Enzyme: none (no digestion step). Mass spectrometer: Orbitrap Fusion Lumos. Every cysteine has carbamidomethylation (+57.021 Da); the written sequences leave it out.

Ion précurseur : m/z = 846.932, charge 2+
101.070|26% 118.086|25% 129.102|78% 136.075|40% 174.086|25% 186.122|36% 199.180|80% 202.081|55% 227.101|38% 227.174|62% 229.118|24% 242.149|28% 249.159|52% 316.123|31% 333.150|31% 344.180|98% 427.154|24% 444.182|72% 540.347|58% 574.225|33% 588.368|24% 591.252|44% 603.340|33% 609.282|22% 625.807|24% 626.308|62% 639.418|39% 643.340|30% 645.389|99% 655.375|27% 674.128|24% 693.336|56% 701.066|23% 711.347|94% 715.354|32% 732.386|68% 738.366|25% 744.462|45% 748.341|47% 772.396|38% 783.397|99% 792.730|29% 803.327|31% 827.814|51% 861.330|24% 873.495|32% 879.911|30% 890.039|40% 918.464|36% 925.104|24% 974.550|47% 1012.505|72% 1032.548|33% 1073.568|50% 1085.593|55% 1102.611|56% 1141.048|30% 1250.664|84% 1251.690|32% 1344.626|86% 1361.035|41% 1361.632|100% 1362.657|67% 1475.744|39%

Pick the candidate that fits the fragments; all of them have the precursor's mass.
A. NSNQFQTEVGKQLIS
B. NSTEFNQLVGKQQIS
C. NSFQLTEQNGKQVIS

Selected: A, NSNQFQTEVGKQLIS.

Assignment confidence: very strong, 99%
Fragment annotation:
ion	m/z
immonium Q	101.070
a2+	174.086
b2+	202.081
b3+	316.123
b4-NH3+	427.154
b4+	444.182
b5-NH3+	574.225
y5+	588.368
b5+	591.252
y6+	645.389
y7+	744.462
b7-NH3+	803.327
y8+	873.495
y9+	974.550
y10-NH3+	1085.593
y10+	1102.611
b12-NH3+	1344.626
b12+	1361.632